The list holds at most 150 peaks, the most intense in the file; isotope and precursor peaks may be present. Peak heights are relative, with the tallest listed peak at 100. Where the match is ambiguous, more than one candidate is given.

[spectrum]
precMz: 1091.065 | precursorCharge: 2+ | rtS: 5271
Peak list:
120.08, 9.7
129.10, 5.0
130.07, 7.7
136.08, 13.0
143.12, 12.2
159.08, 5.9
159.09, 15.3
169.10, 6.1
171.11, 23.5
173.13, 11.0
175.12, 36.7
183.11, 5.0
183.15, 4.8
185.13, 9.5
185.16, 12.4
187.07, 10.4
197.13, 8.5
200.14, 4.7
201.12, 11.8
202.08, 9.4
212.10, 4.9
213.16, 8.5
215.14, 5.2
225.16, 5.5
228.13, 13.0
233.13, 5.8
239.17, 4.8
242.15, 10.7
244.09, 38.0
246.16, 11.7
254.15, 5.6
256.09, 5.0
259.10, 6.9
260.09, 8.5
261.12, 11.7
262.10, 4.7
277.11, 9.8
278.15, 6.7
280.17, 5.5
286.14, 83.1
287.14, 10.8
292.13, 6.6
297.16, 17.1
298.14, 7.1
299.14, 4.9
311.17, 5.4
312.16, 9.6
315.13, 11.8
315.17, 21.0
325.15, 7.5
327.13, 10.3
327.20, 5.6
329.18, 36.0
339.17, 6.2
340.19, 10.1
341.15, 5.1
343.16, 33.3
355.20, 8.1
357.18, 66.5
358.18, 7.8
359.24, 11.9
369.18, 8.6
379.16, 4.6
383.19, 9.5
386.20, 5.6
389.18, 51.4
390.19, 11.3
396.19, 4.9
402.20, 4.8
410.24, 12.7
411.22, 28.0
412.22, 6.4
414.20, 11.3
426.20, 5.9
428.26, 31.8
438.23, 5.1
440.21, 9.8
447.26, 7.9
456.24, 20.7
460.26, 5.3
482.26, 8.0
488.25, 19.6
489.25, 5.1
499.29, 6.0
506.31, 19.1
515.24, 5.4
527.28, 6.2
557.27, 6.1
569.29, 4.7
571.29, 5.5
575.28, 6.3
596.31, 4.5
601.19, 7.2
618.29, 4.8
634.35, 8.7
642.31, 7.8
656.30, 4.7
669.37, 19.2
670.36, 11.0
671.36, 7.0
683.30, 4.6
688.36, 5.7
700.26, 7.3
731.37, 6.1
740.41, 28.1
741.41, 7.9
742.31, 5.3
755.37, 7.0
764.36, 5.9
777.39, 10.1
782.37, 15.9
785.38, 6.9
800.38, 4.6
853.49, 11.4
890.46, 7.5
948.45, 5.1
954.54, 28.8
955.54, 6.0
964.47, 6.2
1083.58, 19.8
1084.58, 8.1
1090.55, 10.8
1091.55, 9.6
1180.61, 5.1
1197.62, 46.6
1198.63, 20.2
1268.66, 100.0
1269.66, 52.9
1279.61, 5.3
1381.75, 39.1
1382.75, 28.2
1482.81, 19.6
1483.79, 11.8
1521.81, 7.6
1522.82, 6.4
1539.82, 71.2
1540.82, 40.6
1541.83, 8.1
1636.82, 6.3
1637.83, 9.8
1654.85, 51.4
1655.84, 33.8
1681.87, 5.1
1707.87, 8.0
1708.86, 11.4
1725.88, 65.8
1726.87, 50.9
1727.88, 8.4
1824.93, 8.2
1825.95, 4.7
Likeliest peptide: LGDAVAN[+0.9840]GTIANETLAYFLAR
Probability correct: 99%
Next best: -
PTMs: deamidation on N7
Formula: C97H153N25O32
Calculated mass: 2180.1113 Da
Explained intensity: 64%
Taxon: Salpingoeca rosetta
Observed mass: 2180.115 Da
Residues whose order the peaks leave open: L1-G2
Fragment matches: 1268.66 -> y_11 | 286.14 -> b_3 | 1539.82 -> y_14 | 357.18 -> b_4 | 1725.88 -> y_16 | 1269.66 -> y_11 M+1 | 1654.85 -> y_15 | 1726.87 -> y_16 M+1 | 1197.62 -> y_10 | 1540.82 -> y_14 M+1 | 1381.75 -> y_12 | 244.09 -> NE internal | 175.12 -> y_1 | 329.18 -> a_4 | 1655.84 -> y_15 M+1 | 343.16 -> GDAV internal | 954.54 -> y_8 | 1382.75 -> y_12 M+1 | 740.41 -> y_6 | 171.11 -> b_2 | 456.24 -> b_5 | 1198.63 -> y_10 M+1 | 1083.58 -> y_9 | 1482.81 -> y_13 | 669.37 -> y_5 | 506.31 -> y_4 | 782.37 -> b_9-H2O | 136.08 -> Y immonium | 143.12 -> a_2 | 359.24 -> y_3 | 315.13 -> ANE internal | 246.16 -> y_2 | 853.49 -> y_7 | 1708.86 -> y_16-NH3 | 287.14 -> b_3 M+1 | 242.15 -> AVA internal | 187.07 -> DA internal | 1637.83 -> y_15-NH3 | 120.08 -> F immonium | 185.13 -> IA internal | 197.13 -> TI-H2O internal | 1727.88 -> y_16 M+2 | 1824.93 -> y_17 | 1084.58 -> y_9 M+1 | 1541.83 -> y_14 M+2 | 1707.87 -> y_16-H2O | 741.41 -> y_6 M+1 | 642.31 -> b_7 | 358.18 -> b_4 M+1 | 1521.81 -> y_14-H2O | 1522.82 -> y_14-H2O M+1 | 1636.82 -> y_15-H2O | 339.17 -> b_4-H2O | 527.28 -> b_6 | 955.54 -> y_8 M+1 | 499.29 -> a_6 | 159.08 -> GT internal | 215.14 -> TI internal | 1180.61 -> y_10-NH3 | 438.23 -> b_5-H2O | 1825.95 -> y_17 M+1 | 800.38 -> b_9

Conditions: Protease for the digest: trypsin.